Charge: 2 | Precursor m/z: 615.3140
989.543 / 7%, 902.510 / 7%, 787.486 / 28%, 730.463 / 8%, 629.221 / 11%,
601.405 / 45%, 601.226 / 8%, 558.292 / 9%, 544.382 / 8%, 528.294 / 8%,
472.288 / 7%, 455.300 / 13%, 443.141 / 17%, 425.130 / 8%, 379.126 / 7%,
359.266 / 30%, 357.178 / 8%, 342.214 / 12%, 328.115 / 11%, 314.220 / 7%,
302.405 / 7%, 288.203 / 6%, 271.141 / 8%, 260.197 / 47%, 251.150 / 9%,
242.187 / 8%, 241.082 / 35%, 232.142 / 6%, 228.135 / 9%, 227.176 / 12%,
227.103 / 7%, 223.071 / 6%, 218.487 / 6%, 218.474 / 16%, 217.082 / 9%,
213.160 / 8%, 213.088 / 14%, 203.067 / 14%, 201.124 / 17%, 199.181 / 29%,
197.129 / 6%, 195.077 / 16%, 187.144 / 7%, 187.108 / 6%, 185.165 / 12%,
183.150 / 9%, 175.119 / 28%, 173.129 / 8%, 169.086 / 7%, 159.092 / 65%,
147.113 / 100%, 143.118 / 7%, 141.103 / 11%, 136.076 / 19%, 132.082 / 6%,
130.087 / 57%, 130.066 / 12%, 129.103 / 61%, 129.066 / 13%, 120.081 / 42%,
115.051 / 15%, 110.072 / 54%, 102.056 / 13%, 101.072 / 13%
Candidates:
1. (pyro)-QESDWK(gg)VLK (very strong)
Formula: C55H84N14O18; Calculated mass: 1228.6088 Da; Precursor mass error: +3.8 ppm; Intensity explained: 60%; Neutral mass: 1228.613 Da; Residues whose order the peaks leave open: Q1-E2
Peaks accounted for:
- 147.113: y1
- 159.092: Imm-W
- 129.103: y1-H2O
- 130.087: y1-NH3
- 260.197: y2
- 601.405: y4
- 241.082: b2
- 359.266: y3
- 787.486: y5
- 443.141: b4
- 203.067: int(SD)
- 213.088: a2
- 101.072: Imm-Q
- 102.056: Imm-E
- 455.300: int(K(gg)VL)
- 185.165: int(VL-CO)
- 342.214: int(K(gg)V)
- 629.221: b5
- 328.115: b3
- 217.082: int(ES)
- 242.187: y2-H2O
- 213.160: int(VL)
- 425.130: b4-H2O
- 601.226: a5
- 528.294: int(WK(gg)V)
- 314.220: int(K(gg)V-CO)
- 902.510: y6
- 989.543: y7
- 223.071: b2-H2O

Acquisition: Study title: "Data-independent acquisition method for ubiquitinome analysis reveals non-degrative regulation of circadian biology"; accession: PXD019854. Biological source: Homo sapiens. Conditions of this sample: strain: U2OS; material: cells; treatment: MG132 (proteasome inhibitor); dose: 10 µM; time: 4 h; medium: DMEM with 10% fetal bovine serum; extract: diGly (K-ε-GG) antibody enrichment; fraction: pool P1. Protease: trypsin. The mass spectrometer used was Q Exactive, with HCD as the fragmentation method.